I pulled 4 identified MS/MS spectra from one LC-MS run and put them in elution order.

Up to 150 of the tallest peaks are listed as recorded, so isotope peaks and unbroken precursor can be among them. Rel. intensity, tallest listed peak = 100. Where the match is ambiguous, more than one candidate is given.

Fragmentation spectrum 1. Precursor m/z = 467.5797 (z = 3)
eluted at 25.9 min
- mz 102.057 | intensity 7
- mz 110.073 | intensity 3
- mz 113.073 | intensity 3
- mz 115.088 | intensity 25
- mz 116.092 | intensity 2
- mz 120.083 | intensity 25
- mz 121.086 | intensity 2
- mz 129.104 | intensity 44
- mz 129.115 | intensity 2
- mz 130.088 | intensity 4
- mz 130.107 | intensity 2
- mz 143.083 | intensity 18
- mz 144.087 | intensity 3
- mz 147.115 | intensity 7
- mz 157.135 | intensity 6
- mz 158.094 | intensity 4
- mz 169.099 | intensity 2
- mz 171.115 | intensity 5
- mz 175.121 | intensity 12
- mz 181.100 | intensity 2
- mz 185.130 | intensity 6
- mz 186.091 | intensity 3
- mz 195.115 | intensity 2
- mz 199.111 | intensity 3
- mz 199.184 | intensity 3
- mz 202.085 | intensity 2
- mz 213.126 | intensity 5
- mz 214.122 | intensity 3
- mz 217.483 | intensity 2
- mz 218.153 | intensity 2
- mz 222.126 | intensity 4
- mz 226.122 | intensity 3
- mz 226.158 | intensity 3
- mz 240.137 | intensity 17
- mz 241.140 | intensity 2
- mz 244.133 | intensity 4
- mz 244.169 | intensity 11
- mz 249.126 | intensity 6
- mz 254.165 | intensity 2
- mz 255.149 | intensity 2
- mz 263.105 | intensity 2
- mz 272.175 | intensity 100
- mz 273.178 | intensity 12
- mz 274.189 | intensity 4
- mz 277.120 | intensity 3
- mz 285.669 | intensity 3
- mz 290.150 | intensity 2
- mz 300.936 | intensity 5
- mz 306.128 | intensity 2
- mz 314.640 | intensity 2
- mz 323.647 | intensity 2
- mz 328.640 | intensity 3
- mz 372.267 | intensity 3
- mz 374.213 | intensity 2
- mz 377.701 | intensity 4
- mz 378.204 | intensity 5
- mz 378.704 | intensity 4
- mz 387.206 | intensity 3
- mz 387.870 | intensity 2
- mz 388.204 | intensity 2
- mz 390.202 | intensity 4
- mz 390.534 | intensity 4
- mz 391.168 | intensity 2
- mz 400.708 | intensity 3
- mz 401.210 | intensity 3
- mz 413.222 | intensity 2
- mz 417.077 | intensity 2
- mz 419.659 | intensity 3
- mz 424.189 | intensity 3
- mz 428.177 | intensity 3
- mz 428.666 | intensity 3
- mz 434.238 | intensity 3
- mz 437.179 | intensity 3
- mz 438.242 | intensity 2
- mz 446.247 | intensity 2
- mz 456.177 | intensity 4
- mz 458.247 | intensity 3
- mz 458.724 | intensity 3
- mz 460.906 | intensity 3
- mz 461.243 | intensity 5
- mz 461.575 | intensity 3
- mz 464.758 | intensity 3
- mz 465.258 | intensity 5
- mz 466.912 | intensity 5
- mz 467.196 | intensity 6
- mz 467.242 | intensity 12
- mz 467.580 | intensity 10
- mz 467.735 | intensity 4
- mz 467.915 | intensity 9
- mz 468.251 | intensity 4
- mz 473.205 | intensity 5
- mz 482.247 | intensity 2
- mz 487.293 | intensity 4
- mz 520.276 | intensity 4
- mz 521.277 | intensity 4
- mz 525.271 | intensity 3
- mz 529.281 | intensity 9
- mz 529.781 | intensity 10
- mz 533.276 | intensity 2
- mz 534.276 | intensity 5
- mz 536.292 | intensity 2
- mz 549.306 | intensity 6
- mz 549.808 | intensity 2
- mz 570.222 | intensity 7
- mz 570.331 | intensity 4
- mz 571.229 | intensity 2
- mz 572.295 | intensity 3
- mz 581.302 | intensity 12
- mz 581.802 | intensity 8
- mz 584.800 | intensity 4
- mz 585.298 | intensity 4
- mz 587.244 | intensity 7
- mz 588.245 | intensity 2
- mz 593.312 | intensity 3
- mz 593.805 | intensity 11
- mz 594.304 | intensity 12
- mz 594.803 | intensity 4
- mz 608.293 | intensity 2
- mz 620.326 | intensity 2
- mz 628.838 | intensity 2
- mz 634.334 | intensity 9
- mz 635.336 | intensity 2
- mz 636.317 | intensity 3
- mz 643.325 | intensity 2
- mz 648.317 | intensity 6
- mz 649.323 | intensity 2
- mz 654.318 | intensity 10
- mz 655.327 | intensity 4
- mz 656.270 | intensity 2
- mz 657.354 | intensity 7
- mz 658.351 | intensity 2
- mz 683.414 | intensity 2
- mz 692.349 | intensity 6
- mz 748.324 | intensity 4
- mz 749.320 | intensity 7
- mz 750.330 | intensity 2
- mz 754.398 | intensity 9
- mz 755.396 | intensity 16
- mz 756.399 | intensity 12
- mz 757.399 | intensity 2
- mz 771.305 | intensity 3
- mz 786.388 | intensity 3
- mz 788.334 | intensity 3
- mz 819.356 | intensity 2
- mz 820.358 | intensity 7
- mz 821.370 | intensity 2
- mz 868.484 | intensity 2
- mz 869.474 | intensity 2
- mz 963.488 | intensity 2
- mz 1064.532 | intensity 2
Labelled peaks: y(1) (147.115) | y(2) (244.169) | y(3) (372.267) | y(4) (487.293) | y(5) (634.334) | y(6)++ (374.213) | y(8) (963.488) | y(8)++ (482.247) | y(9) (1064.532) | y(10)++ (581.302) | y(10)+++ (387.870) | b(2) (240.137) | b(3)++ (169.099) | b(4) (438.242) | b(5) (525.271) | b(6) (654.318) | y(1)-H2O (129.104) | y(1)-NH3 (130.088) | y(2)-H2O (226.158) | y(5)-CH4SO (570.331) | y(6)-CH4SO (683.414) | y(10)-CH4SO++ (549.306) | y(10)-H2O++ (572.295) | b(2)-H2O (222.126) | p-CH4SO+++ (446.247) | p+++ (467.580) | imm. E (102.057) | y(1)-H2O 13C (130.107) | b(2) 13C (241.140) | y(10)+++ 13C (388.204) | p+++ 13C (467.915) | p+++ 13C2 (468.251) | y(10)-CH4SO++ 13C (549.808) | y(10)++ 13C (581.802) | y(5) 13C (635.336) | b(6) 13C (655.327)
Likeliest peptide: [-17.0265]-QKPTSEIM[+15.9949]DKPK
Confidence: 0.90
Explained intensity: 26%; Species: Leuconostoc gelidum; Precursor neutral mass: 1399.717 Da

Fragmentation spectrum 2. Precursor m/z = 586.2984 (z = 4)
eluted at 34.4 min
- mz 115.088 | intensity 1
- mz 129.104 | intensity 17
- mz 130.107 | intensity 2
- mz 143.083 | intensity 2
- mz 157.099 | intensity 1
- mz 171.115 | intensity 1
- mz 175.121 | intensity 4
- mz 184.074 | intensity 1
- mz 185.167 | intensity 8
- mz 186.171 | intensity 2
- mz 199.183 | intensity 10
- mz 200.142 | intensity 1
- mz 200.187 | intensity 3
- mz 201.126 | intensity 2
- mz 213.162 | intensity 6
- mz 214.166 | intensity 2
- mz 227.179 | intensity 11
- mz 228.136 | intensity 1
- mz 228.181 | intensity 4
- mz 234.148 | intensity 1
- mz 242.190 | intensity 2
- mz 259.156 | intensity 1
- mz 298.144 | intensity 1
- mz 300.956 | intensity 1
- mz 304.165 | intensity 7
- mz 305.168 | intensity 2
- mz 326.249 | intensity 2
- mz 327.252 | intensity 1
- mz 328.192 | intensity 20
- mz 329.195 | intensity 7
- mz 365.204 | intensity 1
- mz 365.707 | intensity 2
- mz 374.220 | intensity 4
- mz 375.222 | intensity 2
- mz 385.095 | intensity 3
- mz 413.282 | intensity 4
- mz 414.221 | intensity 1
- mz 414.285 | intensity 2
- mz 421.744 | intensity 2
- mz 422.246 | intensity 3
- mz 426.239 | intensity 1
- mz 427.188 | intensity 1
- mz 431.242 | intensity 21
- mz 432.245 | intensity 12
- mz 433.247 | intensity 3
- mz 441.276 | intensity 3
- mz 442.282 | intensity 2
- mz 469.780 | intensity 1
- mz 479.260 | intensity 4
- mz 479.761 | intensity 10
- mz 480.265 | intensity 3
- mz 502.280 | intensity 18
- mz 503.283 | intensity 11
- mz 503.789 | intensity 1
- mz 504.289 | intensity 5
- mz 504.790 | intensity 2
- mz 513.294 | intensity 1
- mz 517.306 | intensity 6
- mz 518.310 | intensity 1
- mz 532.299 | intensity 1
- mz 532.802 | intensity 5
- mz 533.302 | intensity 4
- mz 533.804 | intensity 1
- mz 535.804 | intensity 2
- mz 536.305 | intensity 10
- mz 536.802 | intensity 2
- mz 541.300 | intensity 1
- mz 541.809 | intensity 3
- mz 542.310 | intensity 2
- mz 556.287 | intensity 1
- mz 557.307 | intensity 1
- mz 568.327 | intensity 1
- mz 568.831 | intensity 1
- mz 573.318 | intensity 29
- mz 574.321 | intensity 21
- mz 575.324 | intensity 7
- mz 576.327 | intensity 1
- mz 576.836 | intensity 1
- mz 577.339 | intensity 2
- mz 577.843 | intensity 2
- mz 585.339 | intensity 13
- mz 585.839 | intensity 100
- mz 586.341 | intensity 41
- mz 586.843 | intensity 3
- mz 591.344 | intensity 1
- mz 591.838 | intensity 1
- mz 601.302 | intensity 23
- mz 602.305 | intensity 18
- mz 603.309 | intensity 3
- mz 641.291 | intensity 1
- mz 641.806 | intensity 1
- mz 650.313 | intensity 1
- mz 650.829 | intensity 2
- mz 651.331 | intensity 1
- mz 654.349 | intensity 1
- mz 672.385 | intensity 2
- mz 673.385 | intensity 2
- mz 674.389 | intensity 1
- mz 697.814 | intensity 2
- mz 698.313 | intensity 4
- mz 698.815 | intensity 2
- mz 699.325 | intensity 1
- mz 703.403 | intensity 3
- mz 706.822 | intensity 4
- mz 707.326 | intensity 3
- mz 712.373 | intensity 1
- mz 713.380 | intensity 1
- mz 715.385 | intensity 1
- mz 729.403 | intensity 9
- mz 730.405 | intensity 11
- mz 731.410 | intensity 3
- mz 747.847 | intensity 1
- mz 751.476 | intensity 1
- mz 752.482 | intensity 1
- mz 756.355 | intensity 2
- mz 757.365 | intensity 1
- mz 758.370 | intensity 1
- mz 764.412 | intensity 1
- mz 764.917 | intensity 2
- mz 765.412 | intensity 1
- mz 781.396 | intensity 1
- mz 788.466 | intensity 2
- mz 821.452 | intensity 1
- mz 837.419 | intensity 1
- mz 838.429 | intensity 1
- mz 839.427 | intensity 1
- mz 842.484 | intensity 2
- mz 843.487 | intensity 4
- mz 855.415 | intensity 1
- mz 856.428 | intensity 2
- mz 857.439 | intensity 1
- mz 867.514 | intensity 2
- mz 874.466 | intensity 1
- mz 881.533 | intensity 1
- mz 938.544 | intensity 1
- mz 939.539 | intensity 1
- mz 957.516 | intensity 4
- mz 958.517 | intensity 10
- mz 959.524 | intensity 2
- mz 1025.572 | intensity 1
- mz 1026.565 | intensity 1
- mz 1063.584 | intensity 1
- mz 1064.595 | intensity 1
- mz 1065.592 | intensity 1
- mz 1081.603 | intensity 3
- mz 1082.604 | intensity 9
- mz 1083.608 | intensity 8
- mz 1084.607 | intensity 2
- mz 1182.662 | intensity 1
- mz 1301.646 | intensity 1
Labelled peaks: y(2) (234.148) | y(5) (517.306) | y(5)++ (259.156) | y(7) (703.403) | b(2) (228.136) | b(12)++ (706.822) | b(13)++ (756.355) | y(1)-H2O (129.104) | b(11)-NH3++ (641.291) | b(12)-H2O++ (697.814) | b(12)-NH3++ (698.313) | b(13)-NH3++ (747.847) | a(2) (200.142) | p+++ (781.396) | y(1)-H2O 13C (130.107) | y(5) 13C (518.310) | b(12)-NH3++ 13C (698.815) | b(12)++ 13C (707.326)
Likeliest peptide: QVIMSHRDDTDNVQSVPSVSK
Confidence: 0.90
Explained intensity: 8%; Species: Leuconostoc gelidum; Precursor neutral mass: 2341.164 Da
Probably co-isolated: ILVKPAEEGSGVAAGGAAR, 3+, precursor 585.00. Ions: y(1) (175.121) | b(2) (227.179) | b(3) (326.249) | y(4) (374.220) | y(5) (431.242) | y(6) (502.280) | y(7) (573.318) | y(8) (672.385) | y(9) (729.403) | b(7) (751.476) | b(11) (1081.603)

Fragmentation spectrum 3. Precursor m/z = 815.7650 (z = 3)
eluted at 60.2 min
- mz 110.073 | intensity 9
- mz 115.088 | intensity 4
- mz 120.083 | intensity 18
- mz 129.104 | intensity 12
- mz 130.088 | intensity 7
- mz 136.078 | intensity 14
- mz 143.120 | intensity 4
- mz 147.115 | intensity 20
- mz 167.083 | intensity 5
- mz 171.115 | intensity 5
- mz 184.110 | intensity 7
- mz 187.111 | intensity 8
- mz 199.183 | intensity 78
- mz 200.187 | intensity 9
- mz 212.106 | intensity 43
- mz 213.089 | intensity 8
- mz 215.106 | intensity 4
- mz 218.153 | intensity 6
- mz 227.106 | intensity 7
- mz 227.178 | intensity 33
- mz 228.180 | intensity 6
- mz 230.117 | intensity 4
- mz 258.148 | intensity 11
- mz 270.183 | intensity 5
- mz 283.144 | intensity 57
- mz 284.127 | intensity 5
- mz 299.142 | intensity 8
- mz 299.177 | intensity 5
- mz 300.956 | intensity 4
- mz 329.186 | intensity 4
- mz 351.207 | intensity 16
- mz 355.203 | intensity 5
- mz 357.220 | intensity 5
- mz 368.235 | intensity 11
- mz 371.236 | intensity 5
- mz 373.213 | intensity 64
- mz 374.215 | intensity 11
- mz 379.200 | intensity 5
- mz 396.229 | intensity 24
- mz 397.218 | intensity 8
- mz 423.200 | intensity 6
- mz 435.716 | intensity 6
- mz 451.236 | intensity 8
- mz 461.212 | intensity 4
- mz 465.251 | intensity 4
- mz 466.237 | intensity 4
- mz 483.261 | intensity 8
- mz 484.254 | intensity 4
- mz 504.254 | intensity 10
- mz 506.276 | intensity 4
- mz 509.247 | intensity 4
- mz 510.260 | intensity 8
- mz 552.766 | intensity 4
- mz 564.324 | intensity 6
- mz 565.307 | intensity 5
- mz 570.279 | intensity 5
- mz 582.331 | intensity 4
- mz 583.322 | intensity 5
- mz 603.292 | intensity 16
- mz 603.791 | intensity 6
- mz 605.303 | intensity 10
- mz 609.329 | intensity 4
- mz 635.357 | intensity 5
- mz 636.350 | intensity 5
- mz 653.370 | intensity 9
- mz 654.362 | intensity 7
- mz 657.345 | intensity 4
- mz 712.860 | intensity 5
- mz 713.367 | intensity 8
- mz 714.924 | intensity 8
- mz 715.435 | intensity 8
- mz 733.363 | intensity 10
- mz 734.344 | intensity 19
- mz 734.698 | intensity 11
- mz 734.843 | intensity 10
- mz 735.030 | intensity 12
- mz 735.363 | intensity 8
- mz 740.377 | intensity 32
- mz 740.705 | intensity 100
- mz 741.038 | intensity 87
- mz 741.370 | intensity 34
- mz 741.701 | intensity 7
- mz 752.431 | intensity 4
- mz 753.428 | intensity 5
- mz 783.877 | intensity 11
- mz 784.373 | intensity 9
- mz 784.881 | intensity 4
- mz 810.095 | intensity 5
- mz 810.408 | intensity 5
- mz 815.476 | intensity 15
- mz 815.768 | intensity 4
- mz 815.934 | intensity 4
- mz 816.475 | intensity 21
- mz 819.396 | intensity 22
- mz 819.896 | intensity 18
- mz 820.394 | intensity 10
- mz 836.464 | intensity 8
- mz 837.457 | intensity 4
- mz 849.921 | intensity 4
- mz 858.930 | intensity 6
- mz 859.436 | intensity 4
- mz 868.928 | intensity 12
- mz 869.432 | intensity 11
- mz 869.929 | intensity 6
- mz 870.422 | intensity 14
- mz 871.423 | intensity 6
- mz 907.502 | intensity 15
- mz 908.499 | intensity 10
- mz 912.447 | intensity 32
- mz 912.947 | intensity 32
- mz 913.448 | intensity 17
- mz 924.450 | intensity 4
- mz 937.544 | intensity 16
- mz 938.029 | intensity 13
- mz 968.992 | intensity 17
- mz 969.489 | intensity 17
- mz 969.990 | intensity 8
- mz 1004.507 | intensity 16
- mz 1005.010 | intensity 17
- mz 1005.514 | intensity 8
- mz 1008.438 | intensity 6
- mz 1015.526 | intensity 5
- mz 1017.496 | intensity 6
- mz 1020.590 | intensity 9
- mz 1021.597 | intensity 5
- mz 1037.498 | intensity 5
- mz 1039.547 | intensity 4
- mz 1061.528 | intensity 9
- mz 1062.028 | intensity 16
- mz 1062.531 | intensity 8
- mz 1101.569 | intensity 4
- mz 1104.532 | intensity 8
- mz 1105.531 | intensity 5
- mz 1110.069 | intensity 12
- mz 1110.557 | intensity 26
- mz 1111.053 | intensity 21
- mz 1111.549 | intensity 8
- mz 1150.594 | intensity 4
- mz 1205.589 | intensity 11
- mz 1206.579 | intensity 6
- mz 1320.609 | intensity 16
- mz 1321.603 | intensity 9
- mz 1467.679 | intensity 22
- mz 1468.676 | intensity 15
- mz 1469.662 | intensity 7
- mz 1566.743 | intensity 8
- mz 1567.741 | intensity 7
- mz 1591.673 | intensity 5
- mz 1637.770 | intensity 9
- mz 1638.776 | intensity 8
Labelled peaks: y(1) (147.115) | y(3) (373.213) | y(3)++ (187.111) | y(4) (504.254) | y(5) (605.303) | y(6) (733.363) | y(7) (870.422) | y(7)++ (435.716) | y(8) (1017.496) | y(8)++ (509.247) | y(9) (1104.532) | y(9)++ (552.766) | y(10) (1205.589) | y(10)++ (603.292) | y(11) (1320.609) | y(12) (1467.679) | y(12)++ (734.344) | y(13) (1566.743) | y(13)++ (783.877) | y(14) (1637.770) | y(14)++ (819.396) | y(15)++ (868.928) | y(16)++ (912.447) | y(17)++ (968.992) | y(18)++ (1004.507) | y(19)++ (1061.528) | y(20)++ (1110.069) | y(20)+++ (740.377) | b(2) (227.178) | y(1)-H2O (129.104) | y(1)-NH3 (130.088) | y(2)-H2O (258.148) | y(3)-H2O (355.203) | a(2) (199.183) | p-NH3+++ (810.095) | p+++ (815.768) | int. VA-CO (143.120) | int. VA (171.115) | int. PN-CO (184.110) | int. PN (212.106) | int. PE (227.106) | int. QT (230.117) | int. VAV (270.183) | int. PNA (283.144) | int. NAL (299.177) | int. SVAV (357.220) | int. ALSV (371.236) | int. LPNA (396.229) | int. PNALS (483.261) | int. PNALSV (582.331) | imm. H (110.073) | imm. F (120.083) | a(2) 13C (200.187) | b(2) 13C (228.180) | y(3) 13C (374.215) | y(10)++ 13C (603.791) | y(12)++ 13C (734.843) | y(13)++ 13C (784.373) | y(13)++ 13C2 (784.881) | y(14)++ 13C (819.896) | y(14)++ 13C2 (820.394) | y(15)++ 13C (869.432) | y(15)++ 13C2 (869.929) | y(7) 13C (871.423) | y(16)++ 13C (912.947) | y(16)++ 13C2 (913.448) | y(17)++ 13C (969.489) | y(17)++ 13C2 (969.990) | y(18)++ 13C (1005.010) | y(18)++ 13C2 (1005.514) | y(19)++ 13C (1062.028) | y(19)++ 13C2 (1062.531) | y(9) 13C (1105.531) | y(11) 13C (1321.603) | y(12) 13C (1468.676) | y(13) 13C (1567.741) | y(14) 13C (1638.776)
Likeliest peptide: LLPNALSVAVFDTSFHQTMPEK
Confidence: 0.99
Explained intensity: 59%; Precursor neutral mass: 2444.273 Da

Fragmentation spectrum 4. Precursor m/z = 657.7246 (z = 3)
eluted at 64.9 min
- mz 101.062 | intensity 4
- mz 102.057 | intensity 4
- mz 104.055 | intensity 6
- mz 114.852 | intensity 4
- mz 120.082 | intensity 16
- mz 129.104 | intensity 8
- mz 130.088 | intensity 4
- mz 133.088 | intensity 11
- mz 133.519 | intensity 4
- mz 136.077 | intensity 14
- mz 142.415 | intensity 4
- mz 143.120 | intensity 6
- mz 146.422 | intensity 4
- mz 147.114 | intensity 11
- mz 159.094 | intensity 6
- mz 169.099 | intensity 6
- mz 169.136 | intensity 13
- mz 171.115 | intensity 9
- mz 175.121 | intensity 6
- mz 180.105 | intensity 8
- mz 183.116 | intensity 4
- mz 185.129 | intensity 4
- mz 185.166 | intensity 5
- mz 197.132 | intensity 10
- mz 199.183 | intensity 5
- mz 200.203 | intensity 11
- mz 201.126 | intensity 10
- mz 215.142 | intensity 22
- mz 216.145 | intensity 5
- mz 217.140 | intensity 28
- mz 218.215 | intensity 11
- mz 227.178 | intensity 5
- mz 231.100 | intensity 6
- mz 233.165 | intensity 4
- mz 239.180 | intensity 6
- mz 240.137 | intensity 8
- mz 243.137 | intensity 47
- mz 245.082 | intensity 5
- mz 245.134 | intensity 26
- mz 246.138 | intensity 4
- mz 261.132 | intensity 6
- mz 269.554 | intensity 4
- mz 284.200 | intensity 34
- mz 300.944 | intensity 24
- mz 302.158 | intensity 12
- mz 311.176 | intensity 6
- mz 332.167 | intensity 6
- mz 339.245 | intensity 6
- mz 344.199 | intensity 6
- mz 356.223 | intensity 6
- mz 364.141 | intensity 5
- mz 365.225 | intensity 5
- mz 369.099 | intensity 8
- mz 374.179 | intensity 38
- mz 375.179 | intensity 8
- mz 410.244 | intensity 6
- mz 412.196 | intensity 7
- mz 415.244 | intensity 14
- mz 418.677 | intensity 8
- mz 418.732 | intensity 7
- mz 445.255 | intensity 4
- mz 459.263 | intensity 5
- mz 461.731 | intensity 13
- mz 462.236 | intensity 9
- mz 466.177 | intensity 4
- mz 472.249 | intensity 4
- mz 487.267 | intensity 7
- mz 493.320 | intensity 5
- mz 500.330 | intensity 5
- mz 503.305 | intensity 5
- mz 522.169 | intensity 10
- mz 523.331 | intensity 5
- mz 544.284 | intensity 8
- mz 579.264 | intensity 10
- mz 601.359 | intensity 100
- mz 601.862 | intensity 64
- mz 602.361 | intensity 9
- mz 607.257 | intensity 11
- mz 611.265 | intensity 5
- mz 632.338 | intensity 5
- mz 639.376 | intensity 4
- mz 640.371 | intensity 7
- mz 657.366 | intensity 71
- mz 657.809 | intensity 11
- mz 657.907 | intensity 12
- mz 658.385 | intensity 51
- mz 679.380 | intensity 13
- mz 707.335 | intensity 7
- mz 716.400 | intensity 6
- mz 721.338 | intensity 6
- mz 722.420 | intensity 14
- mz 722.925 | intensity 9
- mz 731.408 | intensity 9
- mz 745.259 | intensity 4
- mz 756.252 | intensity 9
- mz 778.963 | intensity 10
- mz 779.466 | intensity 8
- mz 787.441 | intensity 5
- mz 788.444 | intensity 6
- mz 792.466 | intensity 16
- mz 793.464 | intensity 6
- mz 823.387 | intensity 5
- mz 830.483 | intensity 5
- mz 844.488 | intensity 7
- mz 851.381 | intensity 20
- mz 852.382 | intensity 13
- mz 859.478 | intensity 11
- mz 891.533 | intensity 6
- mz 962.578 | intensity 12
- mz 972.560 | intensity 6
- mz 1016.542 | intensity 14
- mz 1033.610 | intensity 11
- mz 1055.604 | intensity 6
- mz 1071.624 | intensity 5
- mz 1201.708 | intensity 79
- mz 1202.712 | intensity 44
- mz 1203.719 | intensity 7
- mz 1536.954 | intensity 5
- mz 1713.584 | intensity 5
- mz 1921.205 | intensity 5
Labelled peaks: y(1) (147.114) | y(3) (365.225) | y(3)++ (183.116) | y(4) (493.320) | y(6) (679.380) | y(7) (792.466) | y(8) (891.533) | y(9) (962.578) | y(10) (1033.610) | y(12) (1201.708) | y(12)++ (601.359) | y(14)++ (722.420) | y(15)++ (778.963) | y(16)++ (844.488) | b(2) (171.115) | b(3) (284.200) | b(4) (415.244) | y(1)-H2O (129.104) | y(1)-NH3 (130.088) | y(2)-NH3 (201.126) | a(2) (143.120) | int. PAA (240.137) | int. GIM (302.158) | int. PAAA (311.176) | int. IEI (356.223) | int. MIE (374.179) | int. PAAAV (410.244) | int. ADKF (462.236) | int. IMIE (487.267) | int. PAAAVL (523.331) | imm. E (102.057) | imm. M (104.055) | imm. F (120.082) | int. MIE 13C (375.179) | y(12)++ 13C (601.862) | y(12)++ 13C2 (602.361) | y(14)++ 13C (722.925) | y(15)++ 13C (779.466) | y(7) 13C (793.464) | y(12) 13C (1202.712) | y(12) 13C2 (1203.719)
Likeliest peptide: LGIMIEIPAAAVLADKFAK
Confidence: 0.99
Explained intensity: 46%; Precursor neutral mass: 1970.152 Da

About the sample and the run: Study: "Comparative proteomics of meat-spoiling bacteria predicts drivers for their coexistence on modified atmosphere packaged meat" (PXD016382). Proteolysis was carried out with trypsin. Instrument: Q Exactive HF-X, HCD.